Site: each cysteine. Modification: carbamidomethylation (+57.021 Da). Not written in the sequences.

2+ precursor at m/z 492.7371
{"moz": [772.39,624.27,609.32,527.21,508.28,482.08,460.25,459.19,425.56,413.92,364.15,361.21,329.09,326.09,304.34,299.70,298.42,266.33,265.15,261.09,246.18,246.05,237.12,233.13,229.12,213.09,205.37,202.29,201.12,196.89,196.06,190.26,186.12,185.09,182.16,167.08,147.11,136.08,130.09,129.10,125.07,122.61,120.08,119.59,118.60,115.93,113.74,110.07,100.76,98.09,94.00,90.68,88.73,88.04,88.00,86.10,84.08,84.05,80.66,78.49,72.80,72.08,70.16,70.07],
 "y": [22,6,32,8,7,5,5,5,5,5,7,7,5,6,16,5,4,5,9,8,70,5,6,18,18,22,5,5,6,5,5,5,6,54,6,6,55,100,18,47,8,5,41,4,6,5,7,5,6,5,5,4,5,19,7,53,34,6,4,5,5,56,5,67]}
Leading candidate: DPYTFDVK, probability 99%
PTMs: none; Molecular formula: C46H65N9O15; Theoretical neutral mass: 983.4600 Da; Error: -0.4 ppm; Cleavages seen: 6 of 7; Order not shown by the fragments: D1-P2
Explained peaks: 147.11: y1, 246.18: y2, 361.21: y3, 508.28: y4, 609.32: y5, 772.39: y6, 213.09: b2, 624.27: b5, 129.10: y1-H2O, 130.09: y1-NH3, 459.19: b4-H2O, 88.04: a1, 185.09: a2, 364.15: internal-TFD, 527.21: internal-YTFD, 70.07: immonium P, 72.08: immonium V, 84.08: immonium K-NH3, 120.08: immonium F, 136.08: immonium Y

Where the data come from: Enzymatic digestion was performed using trypsin. MS instrument: Q Exactive.